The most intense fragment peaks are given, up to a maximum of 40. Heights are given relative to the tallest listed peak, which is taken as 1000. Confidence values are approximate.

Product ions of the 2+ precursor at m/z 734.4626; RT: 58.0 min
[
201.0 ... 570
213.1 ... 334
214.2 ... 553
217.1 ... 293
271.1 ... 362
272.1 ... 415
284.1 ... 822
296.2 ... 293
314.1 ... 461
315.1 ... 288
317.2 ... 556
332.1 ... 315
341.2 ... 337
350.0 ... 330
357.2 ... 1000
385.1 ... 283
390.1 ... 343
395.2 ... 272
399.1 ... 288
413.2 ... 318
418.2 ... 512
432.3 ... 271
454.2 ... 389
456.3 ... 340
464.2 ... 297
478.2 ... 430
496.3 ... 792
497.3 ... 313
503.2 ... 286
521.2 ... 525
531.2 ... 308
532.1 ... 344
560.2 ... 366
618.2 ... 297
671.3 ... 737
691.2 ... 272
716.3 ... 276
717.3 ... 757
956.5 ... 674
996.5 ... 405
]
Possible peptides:
#1 TVASLLSVQIVPIK [90%]
Modifications: none
Formula: C68H122N16O19
Calculated monoisotopic mass: 1466.9072 Da
Bonds covered: 6 of 13
Labelled peaks: 201.0 b2, 272.1 b3, 341.2 b4-H2O, 357.2 y3, 399.1 y7^2, 454.2 b5-H2O, 456.3 y4, 996.5 y9

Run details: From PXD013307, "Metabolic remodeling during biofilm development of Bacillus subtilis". The sample was taken from Bacillus subtilis subsp. subtilis NCIB 3610 = ATCC 6051 = DSM 10. Recorded for this sample: strain: NCIB 3610; material: pellicle biofilm cells; time: 32 h. The protein sample was treated with trypsin for digestion. The method of fragmentation was HCD. Fragment tolerance: 0.5 m/z.